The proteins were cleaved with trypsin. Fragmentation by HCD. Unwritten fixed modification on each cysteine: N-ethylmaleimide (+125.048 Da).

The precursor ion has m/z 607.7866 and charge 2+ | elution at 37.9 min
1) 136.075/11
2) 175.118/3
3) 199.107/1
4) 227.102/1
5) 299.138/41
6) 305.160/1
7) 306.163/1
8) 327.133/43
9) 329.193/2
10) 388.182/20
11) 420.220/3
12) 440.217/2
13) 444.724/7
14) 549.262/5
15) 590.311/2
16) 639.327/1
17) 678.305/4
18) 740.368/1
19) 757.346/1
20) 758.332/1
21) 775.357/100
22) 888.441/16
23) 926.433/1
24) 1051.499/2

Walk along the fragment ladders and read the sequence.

The precursor has m/z 607.7866 and charge 2+, which gives a neutral mass of 1213.559 Da.

y ladder, starting at 19.018 for water plus a proton, read from the C-terminus:
y1 175.118: +156.100 = R
y 420.220: +245.102 = perhaps M + N (order unknown)
y 549.262: +129.042 = E
y 678.305: +129.043 = E
y 775.357: +97.052 = P
y 888.441: +113.084 = L/I
y 1051.499: +163.058 = Y
Interval from the last y ion to the full peptide (MH+): 163.07 = Y

b series, read from the N-terminus, beginning at a proton (1.007):
b2 327.133: +326.126 = perhaps Y + Y
b3 440.217: +113.084 = L/I

Partial sequence: YYLPEE[245.102]R. Mass does not tell L from I, so L stands for either.

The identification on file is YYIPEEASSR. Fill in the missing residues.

- ASS: calculated 245.101, observed 245.102
Total: 1213.562 Da calculated, 1213.559 Da from the precursor.

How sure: 0.99
Interpreted peaks: 136.075 immonium Y | 175.118 y1 | 199.107 int PE-CO | 227.102 int PE | 299.138 a2 | 327.133 b2 | 388.182 y7^2+ | 420.220 y4 | 440.217 b3 | 444.724 y8^2+ | 549.262 y5 | 678.305 y6 | 757.346 y7-H2O | 758.332 y7-NH3 | 775.357 y7 | 888.441 y8 | 1051.499 y9